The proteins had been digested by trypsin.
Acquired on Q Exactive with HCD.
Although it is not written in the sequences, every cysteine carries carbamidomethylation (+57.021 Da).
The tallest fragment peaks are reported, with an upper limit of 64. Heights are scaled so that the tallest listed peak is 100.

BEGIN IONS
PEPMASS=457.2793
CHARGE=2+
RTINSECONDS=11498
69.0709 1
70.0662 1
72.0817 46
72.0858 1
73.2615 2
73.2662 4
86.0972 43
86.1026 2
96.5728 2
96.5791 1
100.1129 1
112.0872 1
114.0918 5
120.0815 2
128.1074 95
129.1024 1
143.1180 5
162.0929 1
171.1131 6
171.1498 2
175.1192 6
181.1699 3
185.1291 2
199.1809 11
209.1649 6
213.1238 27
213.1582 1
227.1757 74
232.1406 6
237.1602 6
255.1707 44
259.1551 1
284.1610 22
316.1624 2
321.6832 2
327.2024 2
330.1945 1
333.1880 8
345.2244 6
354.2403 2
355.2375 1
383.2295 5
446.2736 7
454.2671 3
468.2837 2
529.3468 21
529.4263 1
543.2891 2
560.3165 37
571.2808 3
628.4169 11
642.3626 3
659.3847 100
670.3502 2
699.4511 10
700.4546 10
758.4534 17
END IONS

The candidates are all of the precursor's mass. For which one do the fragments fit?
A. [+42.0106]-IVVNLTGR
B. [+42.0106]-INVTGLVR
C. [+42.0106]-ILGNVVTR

A fits best.

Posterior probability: 85%
Fragment annotation: {"72.0817": "V immonium", "86.0972": "L/I immonium", "112.0872": "R-NH3 immonium", "128.1074": "a1+", "175.1192": "y1+", "227.1757": "a2+", "232.1406": "y2+", "237.1602": "b2-H2O+", "255.1707": "b2+", "316.1624": "y3-NH3+", "321.6832": "y6-NH3++", "327.2024": "internal VNL", "330.1945": "y6++", "333.1880": "y3+", "354.2403": "b3+", "446.2736": "y4+", "468.2837": "b4+", "543.2891": "y5-NH3+", "560.3165": "y5+", "642.3626": "y6-NH3+", "659.3847": "y6+", "758.4534": "y7+"}